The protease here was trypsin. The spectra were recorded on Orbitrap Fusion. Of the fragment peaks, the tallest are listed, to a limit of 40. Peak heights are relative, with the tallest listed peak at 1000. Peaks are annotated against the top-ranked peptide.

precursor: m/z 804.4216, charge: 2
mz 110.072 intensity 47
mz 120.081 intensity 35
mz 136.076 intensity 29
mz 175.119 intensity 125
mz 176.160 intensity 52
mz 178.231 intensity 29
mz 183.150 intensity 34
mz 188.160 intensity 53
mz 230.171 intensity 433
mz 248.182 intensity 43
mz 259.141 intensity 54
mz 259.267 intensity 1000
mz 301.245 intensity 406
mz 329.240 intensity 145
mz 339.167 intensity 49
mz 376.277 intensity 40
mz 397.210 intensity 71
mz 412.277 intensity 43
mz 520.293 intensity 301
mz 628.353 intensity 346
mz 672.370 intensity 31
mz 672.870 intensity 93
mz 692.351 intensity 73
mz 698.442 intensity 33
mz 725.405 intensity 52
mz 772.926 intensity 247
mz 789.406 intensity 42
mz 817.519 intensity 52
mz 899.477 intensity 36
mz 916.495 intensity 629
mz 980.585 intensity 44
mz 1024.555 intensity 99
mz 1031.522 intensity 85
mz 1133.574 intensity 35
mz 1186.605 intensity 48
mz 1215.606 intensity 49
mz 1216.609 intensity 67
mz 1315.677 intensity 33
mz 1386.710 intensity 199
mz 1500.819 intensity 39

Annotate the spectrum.
916.495 y8; 230.171 whole tag; 301.245 a1; 628.353 b4-CH4SO; 520.293 y4; 329.240 b1; 175.119 y1; 1024.555 b8-CH4SO; 1031.522 y9; 692.351 b4; 397.210 internal-DPIA; 1216.609 y11-CH4SO isotope; 259.141 y2-NH3; 725.405 b5-CH4SO; 1215.606 y11-CH4SO; 412.277 b2-CH4SO; 789.406 b5; 899.477 y8-NH3

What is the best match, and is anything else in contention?
(+229.16)-VM(+15.99)TDPIADMLTR - firm

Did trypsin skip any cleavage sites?
None present.